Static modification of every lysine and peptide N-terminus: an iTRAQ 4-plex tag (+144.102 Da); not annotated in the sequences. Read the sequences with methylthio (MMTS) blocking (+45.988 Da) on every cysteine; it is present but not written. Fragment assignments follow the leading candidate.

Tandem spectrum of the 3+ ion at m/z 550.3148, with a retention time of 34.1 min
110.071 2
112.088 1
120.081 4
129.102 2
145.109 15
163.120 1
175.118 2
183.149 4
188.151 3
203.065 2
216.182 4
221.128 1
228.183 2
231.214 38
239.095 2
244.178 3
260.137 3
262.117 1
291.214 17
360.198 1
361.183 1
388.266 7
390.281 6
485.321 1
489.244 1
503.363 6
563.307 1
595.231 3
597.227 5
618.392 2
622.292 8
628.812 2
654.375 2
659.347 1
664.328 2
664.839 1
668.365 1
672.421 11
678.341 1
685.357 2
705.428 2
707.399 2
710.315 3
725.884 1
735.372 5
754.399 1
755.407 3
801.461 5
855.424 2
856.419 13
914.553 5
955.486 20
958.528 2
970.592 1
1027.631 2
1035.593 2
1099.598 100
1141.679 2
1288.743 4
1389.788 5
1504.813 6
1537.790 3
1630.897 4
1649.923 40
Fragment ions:
y1 +K: 291.214
y2 +P: 388.266
y4 +QR: 672.421
y5 +E: 801.461
y6 +L: 914.553
y7 +L: 1027.631
y8 +N: 1141.679
y9 +F: 1288.743
y10 +T: 1389.788
b1 +D: 260.137
b2 +T: 361.183
b4 +FN: 622.292
b5 +L: 735.372
immonium F: 120.081
cleaved tag: 145.109
Leading candidate: DTFNLLEQRPK (0.99)
Molecular formula: C68[13C]6H121N19[15N]2O21
Calculated monoisotopic mass: 1647.9188 Da
Precursor mass error: +2.3 ppm
Backbone bonds with an ion: 9 of 10
Apparently also in the isolation window: VCSDLVK, 2+, precursor 549.30. Ions: y2 390.281, y3 503.363, b4 595.231, y4 618.392, y5 705.428

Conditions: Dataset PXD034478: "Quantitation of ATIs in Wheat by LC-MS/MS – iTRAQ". Organisms in this study: Triticum aestivum and Triticum turgidum subsp. durum. Sample details: material: wholemeal flour (grain); extract: total extractable protein (50% 1-propanol, Tris-HCl, DTT), tryptic peptides; itraq mix: control cultivar (114, 116) and ATI-silenced line (115, 117). The protease used was trypsin. The mass spectrometer used for acquisition was Q Exactive HF.